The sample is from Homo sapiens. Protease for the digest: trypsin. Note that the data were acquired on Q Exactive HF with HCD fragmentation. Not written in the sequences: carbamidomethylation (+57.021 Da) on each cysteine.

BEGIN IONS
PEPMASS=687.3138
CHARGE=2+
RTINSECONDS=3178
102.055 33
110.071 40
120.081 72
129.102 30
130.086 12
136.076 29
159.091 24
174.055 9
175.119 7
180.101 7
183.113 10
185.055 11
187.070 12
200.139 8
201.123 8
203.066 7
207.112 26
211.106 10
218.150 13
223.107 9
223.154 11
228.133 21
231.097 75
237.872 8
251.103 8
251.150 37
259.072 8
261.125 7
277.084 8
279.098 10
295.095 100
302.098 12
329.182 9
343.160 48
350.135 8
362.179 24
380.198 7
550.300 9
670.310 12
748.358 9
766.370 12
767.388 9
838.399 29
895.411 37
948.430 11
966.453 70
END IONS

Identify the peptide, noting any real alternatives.
HLEGLSEEAIM(+15.99)E
Confidence in the match: confident

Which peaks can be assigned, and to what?
295.095 → y2 +M(+15.99)E
251.150 → b2 +HL
380.198 → b3 +E
550.300 → b5 +GL
766.370 → b7 +SE
895.411 → b8 +E
966.453 → b9 +A
231.097 → y2-CH4SO
277.084 → y2-H2O
362.179 → b3-H2O
748.358 → b7-H2O
948.430 → b9-H2O
223.154 → a2
102.055 → imm E
110.071 → imm H

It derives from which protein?
Phosphoglycerate mutase 1 (PGAM1, P18669), residues 196 to 207.

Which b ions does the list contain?
b2, b3, b5, b7, b8 and b9.

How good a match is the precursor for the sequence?
Calc. m/z 687.3163, error -3.6 ppm.

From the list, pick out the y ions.
y2.